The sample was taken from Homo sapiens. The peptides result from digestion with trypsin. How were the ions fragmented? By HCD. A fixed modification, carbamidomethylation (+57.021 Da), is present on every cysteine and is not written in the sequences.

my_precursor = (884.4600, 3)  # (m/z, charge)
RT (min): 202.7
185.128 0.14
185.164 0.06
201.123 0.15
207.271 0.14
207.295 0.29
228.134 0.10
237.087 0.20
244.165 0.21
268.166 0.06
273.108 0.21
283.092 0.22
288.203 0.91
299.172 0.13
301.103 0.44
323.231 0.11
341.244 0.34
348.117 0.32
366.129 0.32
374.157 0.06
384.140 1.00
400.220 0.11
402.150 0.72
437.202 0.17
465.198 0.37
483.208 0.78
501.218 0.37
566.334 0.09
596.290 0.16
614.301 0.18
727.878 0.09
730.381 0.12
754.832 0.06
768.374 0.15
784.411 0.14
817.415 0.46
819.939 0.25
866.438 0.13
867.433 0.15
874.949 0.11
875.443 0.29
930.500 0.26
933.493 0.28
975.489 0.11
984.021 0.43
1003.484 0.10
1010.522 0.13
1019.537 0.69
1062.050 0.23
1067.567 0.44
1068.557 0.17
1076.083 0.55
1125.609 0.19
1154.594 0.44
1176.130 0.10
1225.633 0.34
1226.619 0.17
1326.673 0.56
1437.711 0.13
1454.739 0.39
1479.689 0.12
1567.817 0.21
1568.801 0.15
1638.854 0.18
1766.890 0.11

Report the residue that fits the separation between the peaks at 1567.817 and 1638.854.
Between the peaks lies a gap of 71.037, matching alanine (A), for which the residue mass is 71.037.

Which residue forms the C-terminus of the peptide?
R (arginine).

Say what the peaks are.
{"internal LA": 185.128, "internal TV": 201.123, "internal VQ": 228.134, "a2+": 273.108, "b2-H2O+": 283.092, "y2+": 288.203, "internal VQA": 299.172, "b2+": 301.103, "a3+": 374.157, "b3-H2O+": 384.140, "internal ATVQ": 400.220, "b3+": 402.150, "b4-H2O+": 483.208, "b4+": 501.218, "b5-H2O+": 596.290, "b5+": 614.301, "y13++": 727.878, "y6+": 730.381, "b7-H2O+": 768.374, "y14++": 784.411, "y7+": 817.415, "y15++": 819.939, "b8-H2O+": 867.433, "y16-H2O++": 874.949, "y16-NH3++": 875.443, "y8+": 930.500, "y17++": 933.493, "y18-NH3++": 975.489, "y18++": 984.021, "y19-H2O++": 1010.522, "y19++": 1019.537, "y9+": 1067.567, "y20++": 1076.083, "y21++": 1125.609, "y10+": 1154.594, "y22++": 1176.130, "y11+": 1225.633, "y12+": 1326.673, "y13-NH3+": 1437.711, "y13+": 1454.739, "y14+": 1567.817, "y15+": 1638.854, "y16+": 1766.890}

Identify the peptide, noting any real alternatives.
1. [Acetyl]-EETVLATVQALQTASHLSQQADLR: 99%

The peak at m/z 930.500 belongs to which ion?
For m/z 930.500, the assignment is y8+: the last 8 residues (LSQQADLR), charge 1+.

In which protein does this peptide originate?
Dolichyl-diphosphooligosaccharide--protein glycosyltransferase subunit 2 (RPN2, P04844), residues 155 to 178.

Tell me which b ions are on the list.
b2, b3, b4 and b5.

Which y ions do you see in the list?
y2, y6, y7, y8, y9, y10, y11, y12, y13, y14, y15, y16, y17, y18, y19, y20, y21 and y22.